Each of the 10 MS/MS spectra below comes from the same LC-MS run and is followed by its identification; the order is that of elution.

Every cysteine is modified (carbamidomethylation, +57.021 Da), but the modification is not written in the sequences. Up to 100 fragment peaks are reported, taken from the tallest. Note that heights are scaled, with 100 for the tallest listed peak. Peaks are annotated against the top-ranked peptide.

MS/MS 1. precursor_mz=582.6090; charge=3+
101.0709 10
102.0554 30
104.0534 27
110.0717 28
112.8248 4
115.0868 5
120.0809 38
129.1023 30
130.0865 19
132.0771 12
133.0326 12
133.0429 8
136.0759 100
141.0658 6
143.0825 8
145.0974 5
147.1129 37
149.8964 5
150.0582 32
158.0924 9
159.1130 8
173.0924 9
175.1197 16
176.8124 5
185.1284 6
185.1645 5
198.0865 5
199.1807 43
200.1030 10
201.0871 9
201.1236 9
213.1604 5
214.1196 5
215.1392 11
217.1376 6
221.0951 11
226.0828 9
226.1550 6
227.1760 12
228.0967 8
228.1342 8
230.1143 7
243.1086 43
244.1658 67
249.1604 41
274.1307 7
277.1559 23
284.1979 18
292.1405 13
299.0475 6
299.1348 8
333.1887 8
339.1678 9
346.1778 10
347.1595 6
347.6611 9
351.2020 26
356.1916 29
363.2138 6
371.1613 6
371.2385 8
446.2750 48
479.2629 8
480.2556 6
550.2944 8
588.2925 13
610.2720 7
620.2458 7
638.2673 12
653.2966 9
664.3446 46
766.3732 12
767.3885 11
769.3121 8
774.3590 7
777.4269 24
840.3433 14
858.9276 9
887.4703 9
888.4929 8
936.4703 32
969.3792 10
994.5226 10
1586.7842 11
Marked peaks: immonium Q = 101.0709, immonium E = 102.0554, immonium M = 104.0534, immonium H = 110.0717, immonium F = 120.0809, y1-H2O+ = 129.1023, y1-NH3+ = 130.0865, immonium C(cam) = 133.0429, y1+ = 147.1129, b3-H2O+ = 274.1307, y2-NH3+ = 277.1559, b3+ = 292.1405, y3+ = 351.2020, y4+ = 479.2629, y9-H2O++ = 480.2556, y5+ = 550.2944, b6+ = 638.2673, y6+ = 664.3446, b7+ = 769.3121, y7+ = 777.4269, b8+ = 840.3433, b9+ = 969.3792
Likeliest peptide: GPHVCSMAEINAQGFK
Reliability: high
Precursor error: +1.5 ppm

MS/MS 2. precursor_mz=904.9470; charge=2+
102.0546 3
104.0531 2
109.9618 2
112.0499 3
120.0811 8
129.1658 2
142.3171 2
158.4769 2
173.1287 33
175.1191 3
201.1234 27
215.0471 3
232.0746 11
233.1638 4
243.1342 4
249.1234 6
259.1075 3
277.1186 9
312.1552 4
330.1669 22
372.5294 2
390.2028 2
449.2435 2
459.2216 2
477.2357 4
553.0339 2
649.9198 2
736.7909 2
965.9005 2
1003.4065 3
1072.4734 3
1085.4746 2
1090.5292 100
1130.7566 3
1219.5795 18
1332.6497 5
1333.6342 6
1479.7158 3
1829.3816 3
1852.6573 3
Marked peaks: immonium E = 102.0546, immonium F = 120.0811, a2+ = 173.1287, y1+ = 175.1191, b2+ = 201.1234, internal CA = 232.0746, internal LE = 243.1342, internal EF-CO = 249.1234, internal EF-H2O = 259.1075, internal EF = 277.1186, b3-H2O+ = 312.1552, b3+ = 330.1669, internal LEF = 390.2028, b4-H2O+ = 459.2216, b4+ = 477.2357, y10+ = 1090.5292, y11+ = 1219.5795, y12+ = 1332.6497, y13+ = 1479.7158
Likeliest peptide: SLEFIEPSSTNVVCAR
Reliability: fairly high
Precursor error: +1.1 ppm

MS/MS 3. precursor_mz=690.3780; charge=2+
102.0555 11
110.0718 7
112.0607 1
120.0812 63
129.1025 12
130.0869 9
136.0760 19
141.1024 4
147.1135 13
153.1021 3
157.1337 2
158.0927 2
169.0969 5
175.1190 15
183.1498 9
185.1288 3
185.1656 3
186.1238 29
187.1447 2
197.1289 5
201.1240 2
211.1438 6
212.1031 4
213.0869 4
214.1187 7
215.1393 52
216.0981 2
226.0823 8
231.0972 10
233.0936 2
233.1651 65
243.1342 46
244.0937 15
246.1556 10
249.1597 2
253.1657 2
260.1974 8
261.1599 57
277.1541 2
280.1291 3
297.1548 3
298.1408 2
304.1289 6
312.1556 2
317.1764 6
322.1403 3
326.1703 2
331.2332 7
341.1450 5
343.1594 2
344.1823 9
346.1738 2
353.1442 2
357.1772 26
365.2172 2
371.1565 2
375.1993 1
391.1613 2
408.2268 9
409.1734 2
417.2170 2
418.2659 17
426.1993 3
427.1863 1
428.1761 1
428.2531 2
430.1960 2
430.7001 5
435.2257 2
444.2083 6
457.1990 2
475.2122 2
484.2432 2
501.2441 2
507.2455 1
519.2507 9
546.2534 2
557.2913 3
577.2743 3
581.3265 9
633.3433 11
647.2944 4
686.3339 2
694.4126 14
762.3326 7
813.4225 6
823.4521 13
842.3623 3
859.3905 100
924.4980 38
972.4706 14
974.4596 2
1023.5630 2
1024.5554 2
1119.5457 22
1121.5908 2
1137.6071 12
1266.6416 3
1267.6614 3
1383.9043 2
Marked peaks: immonium E = 102.0555, y1-H2O+ = 129.1025, y1-NH3+ = 130.0869, immonium Y = 136.0760, y1+ = 147.1135, a2+ = 215.1393, b2+ = 243.1342, y2+ = 260.1974, internal YSA-H2O = 304.1289, internal YSA = 322.1403, internal TEL-H2O = 326.1703, y3+ = 331.2332, internal ENV = 343.1594, internal TEL = 344.1823, b3+ = 357.1772, y4+ = 418.2659, internal LYSA = 435.2257, internal ENVT = 444.2083, internal TELY = 507.2455, b5+ = 557.2913, y5+ = 581.3265, b6+ = 686.3339, y6+ = 694.4126, y7+ = 823.4521, y8+ = 924.4980, y9+ = 1023.5630, y10+ = 1137.6071, y11+ = 1266.6416
Likeliest peptide: IENVTELYSAIK
Reliability: high
Precursor error: +5.1 ppm
Probable second peptide in the scan: FIFLPNESGEAR, charge 2, m/z 690.35; its peaks: y1+ = 175.1190, y2+ = 246.1556, b2+ = 261.1599, y3+ = 375.1993, b3+ = 408.2268, y5+ = 519.2507, y7+ = 762.3326, y8+ = 859.3905, y9+ = 972.4706, y10+ = 1119.5457

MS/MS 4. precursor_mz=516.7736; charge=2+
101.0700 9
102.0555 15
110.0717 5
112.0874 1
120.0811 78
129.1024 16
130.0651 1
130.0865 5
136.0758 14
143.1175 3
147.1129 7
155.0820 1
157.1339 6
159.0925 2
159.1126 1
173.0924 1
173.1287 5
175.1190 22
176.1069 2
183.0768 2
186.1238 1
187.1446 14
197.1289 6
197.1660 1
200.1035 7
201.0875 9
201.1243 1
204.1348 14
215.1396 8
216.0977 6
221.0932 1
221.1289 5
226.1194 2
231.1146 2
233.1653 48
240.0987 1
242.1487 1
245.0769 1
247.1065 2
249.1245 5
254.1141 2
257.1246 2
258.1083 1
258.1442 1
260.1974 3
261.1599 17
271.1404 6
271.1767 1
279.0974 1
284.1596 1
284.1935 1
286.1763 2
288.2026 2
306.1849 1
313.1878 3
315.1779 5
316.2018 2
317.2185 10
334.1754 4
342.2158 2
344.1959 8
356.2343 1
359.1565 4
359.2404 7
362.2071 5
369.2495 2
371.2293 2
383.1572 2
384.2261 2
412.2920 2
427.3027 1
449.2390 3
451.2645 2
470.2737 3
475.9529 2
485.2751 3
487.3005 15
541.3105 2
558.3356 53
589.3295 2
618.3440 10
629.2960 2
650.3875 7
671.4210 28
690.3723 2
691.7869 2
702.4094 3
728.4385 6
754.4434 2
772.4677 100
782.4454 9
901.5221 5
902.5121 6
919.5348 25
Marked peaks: immonium Q = 101.0700, immonium E = 102.0555, y1-H2O+ = 129.1024, y1-NH3+ = 130.0865, immonium Y = 136.0758, y1+ = 147.1129, a2+ = 155.0820, b2+ = 183.0768, y2-H2O+ = 186.1238, y2+ = 204.1348, a3+ = 226.1194, b3+ = 254.1141, y3+ = 317.2185, b4+ = 383.1572, y4-H2O+ = 412.2920, y6+ = 650.3875
Likeliest peptide: [Gln->pyro-Glu]-QAAEYGLLGK
Reliability: fairly high
Precursor error: +3.8 ppm
Probable second peptide in the scan: IFTLAQALR, charge 2, m/z 516.82; its peaks: y1+ = 175.1190, b2+ = 261.1599, y2+ = 288.2026, y3+ = 359.2404, b3+ = 362.2071, y4+ = 487.3005, y5+ = 558.3356, y6+ = 671.4210, y7+ = 772.4677, y8+ = 919.5348

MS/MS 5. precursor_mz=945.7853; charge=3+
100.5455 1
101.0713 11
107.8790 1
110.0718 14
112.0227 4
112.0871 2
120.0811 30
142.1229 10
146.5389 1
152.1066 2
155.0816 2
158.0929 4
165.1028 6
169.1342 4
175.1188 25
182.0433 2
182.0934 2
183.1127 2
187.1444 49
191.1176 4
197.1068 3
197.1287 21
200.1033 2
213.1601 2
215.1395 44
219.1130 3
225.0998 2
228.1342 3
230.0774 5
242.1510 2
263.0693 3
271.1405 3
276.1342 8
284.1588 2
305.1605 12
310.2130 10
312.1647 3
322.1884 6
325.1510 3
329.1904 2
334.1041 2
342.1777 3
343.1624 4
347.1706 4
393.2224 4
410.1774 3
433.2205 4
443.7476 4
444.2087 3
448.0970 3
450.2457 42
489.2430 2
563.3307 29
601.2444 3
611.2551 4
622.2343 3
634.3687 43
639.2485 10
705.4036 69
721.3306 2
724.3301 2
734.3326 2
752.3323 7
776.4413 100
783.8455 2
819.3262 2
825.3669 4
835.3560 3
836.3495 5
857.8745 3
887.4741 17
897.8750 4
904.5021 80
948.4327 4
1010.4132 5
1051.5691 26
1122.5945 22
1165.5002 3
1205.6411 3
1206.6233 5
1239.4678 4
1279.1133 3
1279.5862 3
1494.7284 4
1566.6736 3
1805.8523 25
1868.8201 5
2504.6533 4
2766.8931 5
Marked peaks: immonium Q = 101.0713, immonium H = 110.0718, immonium R-NH3 = 112.0871, immonium F = 120.0811, y1-NH3+ = 158.0929, y1+ = 175.1188, a2+ = 187.1444, internal AF-CO = 191.1176, b2-H2O+ = 197.1287, internal QA = 200.1033, b2+ = 215.1395, internal AF = 219.1130, internal SH = 225.0998, internal IN = 228.1342, internal ND = 230.0774, internal AIG = 242.1510, internal DM[Oxidation] = 263.0693, internal QAA = 271.1405, internal FQ = 276.1342, y2-NH3+ = 305.1605, b3-H2O+ = 310.2130, y2+ = 322.1884, internal DM[Oxidation]A = 334.1041, internal QAAA = 342.1777, internal IND = 343.1624, internal AFQ = 347.1706, y3+ = 393.2224, internal GQSH = 410.1774, y4-NH3+ = 433.2205, internal TIND = 444.2087, y4+ = 450.2457, y5+ = 563.3307, internal PVDSSD = 601.2444, y6+ = 634.3687, y7+ = 705.4036, y8+ = 776.4413, b15++ = 783.8455, y9-NH3+ = 887.4741, y9+ = 904.5021, y10+ = 1051.5691, y11+ = 1122.5945, y12-CH4SO+ = 1205.6411, y15-CH4SO+ = 1494.7284
Likeliest peptide: ITINDGQSHPVDSSDM[Oxidation]AFQAAAIGAFR
Reliability: high
Precursor error: +1.7 ppm

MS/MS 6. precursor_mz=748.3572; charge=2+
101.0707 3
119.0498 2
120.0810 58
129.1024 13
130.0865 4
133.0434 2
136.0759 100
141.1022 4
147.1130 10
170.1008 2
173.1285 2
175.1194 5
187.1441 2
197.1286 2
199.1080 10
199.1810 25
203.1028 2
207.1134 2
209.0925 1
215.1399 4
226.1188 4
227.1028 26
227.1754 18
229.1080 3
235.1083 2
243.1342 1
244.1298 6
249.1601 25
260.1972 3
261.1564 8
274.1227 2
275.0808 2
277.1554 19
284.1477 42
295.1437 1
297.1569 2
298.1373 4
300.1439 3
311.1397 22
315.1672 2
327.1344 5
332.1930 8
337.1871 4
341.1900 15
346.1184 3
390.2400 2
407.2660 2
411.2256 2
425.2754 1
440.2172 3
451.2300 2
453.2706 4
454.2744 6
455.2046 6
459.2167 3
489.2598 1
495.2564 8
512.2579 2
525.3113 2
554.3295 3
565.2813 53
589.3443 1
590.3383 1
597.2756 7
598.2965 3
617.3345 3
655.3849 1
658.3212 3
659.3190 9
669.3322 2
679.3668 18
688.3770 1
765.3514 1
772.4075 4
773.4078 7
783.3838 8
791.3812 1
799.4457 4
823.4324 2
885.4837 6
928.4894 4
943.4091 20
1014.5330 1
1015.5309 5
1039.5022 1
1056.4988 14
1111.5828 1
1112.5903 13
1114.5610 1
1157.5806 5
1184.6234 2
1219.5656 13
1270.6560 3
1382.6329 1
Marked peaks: immonium F = 120.0810, immonium C(cam) = 133.0434, immonium Y = 136.0759, y1+ = 175.1194, a2+ = 249.1601, b2+ = 277.1554, internal CNA = 346.1184, b3+ = 440.2172, y3+ = 451.2300, y4+ = 598.2965, y5+ = 669.3322, y6+ = 783.3838, y7+ = 943.4091, y8+ = 1056.4988, y9+ = 1219.5656, y10+ = 1382.6329
Likeliest peptide: IYYICNAFFER
Reliability: high
Precursor error: +2.2 ppm

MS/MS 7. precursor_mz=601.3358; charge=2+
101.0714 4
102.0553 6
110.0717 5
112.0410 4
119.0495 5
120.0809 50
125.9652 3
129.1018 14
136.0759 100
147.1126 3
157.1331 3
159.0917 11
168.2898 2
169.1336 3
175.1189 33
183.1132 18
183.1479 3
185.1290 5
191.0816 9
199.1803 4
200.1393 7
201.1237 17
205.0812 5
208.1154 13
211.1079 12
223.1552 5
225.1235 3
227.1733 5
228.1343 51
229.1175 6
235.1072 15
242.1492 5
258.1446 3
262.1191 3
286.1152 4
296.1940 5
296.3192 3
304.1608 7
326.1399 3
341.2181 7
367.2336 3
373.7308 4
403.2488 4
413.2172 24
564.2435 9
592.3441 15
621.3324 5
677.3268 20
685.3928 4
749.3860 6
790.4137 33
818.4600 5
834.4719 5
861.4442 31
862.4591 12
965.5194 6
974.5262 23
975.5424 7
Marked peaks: immonium E = 102.0553, y1+ = 175.1189, a2+ = 200.1393, b2-NH3+ = 211.1079, b2+ = 228.1343, y2+ = 304.1608, b3+ = 341.2181, y4+ = 564.2435, y5+ = 677.3268, y6+ = 790.4137, y7+ = 861.4442, y8+ = 974.5262
Likeliest peptide: LNLALLMEER
Reliability: high
Precursor error: +2.8 ppm

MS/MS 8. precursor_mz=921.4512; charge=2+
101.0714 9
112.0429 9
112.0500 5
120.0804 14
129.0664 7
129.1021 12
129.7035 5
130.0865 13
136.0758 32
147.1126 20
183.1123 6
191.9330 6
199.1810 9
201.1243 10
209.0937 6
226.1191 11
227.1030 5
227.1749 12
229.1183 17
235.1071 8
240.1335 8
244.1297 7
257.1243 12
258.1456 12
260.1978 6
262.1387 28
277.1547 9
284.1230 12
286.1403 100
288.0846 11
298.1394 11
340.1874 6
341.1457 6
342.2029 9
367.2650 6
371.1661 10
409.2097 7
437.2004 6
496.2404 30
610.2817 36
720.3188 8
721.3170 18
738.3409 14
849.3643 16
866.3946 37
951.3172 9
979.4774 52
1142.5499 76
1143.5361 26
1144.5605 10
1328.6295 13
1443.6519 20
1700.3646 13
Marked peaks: immonium Q = 101.0714, immonium F = 120.0804, y1-H2O+ = 129.1021, y1-NH3+ = 130.0865, immonium Y = 136.0758, y1+ = 147.1126, internal LL-CO = 199.1810, internal DL-CO = 201.1243, internal LL = 227.1749, internal DL = 229.1183, internal SF = 235.1071, y2-H2O+ = 244.1297, internal QQ = 257.1243, a3+ = 258.1456, y2+ = 262.1387, internal YL = 277.1547, b3+ = 286.1403, internal DLL = 342.2029, internal QQN = 371.1661, y3+ = 409.2097, y4+ = 496.2404, y5+ = 610.2817, y6-H2O+ = 720.3188, y6-NH3+ = 721.3170, y6+ = 738.3409, y7-NH3+ = 849.3643, y7+ = 866.3946, y8+ = 979.4774, y9+ = 1142.5499, y11+ = 1328.6295, y12+ = 1443.6519
Likeliest peptide: GDLLDSVYLQQNSFDK
Reliability: high
Precursor error: +1.9 ppm

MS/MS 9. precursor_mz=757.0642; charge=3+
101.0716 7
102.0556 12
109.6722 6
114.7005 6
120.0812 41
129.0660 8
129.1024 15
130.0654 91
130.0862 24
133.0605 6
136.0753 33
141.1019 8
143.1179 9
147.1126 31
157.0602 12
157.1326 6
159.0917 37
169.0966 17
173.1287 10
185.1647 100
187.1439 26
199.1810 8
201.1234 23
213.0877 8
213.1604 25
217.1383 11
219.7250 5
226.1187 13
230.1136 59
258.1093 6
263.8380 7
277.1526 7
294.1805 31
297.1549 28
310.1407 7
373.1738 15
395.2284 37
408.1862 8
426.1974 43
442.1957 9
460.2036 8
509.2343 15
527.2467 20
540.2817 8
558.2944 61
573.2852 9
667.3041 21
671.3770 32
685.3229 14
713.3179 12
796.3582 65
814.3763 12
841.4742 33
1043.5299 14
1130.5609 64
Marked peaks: internal AG-CO = 101.0716, immonium E = 102.0556, immonium F = 120.0812, internal AG = 129.0660, y1-H2O+ = 129.1024, y1-NH3+ = 130.0862, immonium Y = 136.0753, internal PA-CO = 141.1019, y1+ = 147.1126, immonium W = 159.0917, internal PA = 169.0966, internal IS-CO = 173.1287, a2+ = 185.1647, internal IS = 201.1234, b2+ = 213.1604, internal PAG = 226.1187, internal GAE = 258.1093, y2-NH3+ = 277.1526, y2+ = 294.1805, internal PAGA = 297.1549, internal SDGL = 373.1738, y3+ = 395.2284, internal PAGAE = 426.1974, internal PAGAET = 527.2467, y4-H2O+ = 540.2817, y4+ = 558.2944, y5+ = 671.3770, y7+ = 841.4742, y9+ = 1043.5299, y10+ = 1130.5609
Likeliest peptide: LVPAGAETWTISSDGLIYTFK
Reliability: fairly high
Precursor error: +1.3 ppm

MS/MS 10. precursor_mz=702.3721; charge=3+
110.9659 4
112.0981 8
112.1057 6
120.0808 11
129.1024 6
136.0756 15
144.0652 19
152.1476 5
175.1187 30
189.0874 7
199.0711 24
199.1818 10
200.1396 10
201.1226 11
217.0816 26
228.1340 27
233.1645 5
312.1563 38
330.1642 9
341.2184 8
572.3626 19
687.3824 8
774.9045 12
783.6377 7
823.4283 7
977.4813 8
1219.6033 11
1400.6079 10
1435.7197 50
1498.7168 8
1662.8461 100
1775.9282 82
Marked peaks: immonium F = 120.0808, y1+ = 175.1187, a2+ = 189.0874, b2-H2O+ = 199.0711, internal LN-CO = 200.1396, internal LS = 201.1226, b2+ = 217.0816, internal LN = 228.1340, b3-H2O+ = 312.1563, b3+ = 330.1642, internal LLN = 341.2184, y5+ = 572.3626, y6+ = 687.3824, y14++ = 774.9045, y11-NH3+ = 1219.6033, y13+ = 1435.7197, y15+ = 1662.8461, y16+ = 1775.9282
Likeliest peptide: DTLLNLAQFLSSDDLAGRR
Reliability: fairly high
Precursor error: +1.5 ppm

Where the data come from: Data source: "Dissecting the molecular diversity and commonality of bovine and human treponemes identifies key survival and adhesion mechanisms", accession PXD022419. Sample conditions: organism: Treponema pedis; material: cell pellet. The sample was digested using trypsin. The instrument in this experiment was Q Exactive.